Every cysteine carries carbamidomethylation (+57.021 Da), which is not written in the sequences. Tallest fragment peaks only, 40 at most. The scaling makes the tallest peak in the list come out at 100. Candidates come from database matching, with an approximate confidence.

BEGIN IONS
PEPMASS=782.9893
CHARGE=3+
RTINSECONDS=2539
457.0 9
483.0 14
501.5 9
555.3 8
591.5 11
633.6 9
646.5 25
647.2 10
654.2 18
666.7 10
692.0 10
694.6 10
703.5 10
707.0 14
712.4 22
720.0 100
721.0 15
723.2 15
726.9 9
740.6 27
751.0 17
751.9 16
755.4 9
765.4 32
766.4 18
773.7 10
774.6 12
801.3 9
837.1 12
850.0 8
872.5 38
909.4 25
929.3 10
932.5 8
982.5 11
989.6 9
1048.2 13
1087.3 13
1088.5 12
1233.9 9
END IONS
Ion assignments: {"y12++": 654.2, "y13++": 720.0, "y14++": 801.3, "y15++": 837.1, "y16++": 872.5, "b9": 909.4, "b16++": 850.0, "b14-H2O++": 726.9}
Leading candidate: SDGTNEAAYMPGM[Oxidation]EDLDGIGCK
Probability: 40%
Other candidates: SDGTNEAAYM[Oxidation]PGMEDLDGIGCK (prob. 20%)
Precursor neutral mass: 2345.946 Da

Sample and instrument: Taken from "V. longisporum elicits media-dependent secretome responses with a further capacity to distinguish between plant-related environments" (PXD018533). The sample was sourced from Verticillium longisporum. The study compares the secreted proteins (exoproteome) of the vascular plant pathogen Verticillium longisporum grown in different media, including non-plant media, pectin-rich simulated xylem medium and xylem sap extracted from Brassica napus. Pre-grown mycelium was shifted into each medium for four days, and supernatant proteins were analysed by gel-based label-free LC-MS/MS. Conditions of this sample: strain: Vl43; material: culture supernatant (exoproteome); medium: simulated xylem medium; time: 4 days in test medium after 4 days pre-culture. Digestion of the proteins employed trypsin. Instrument: LTQ Orbitrap Velos, CID. Fragment masses are of low resolution, good to about 0.5 m/z.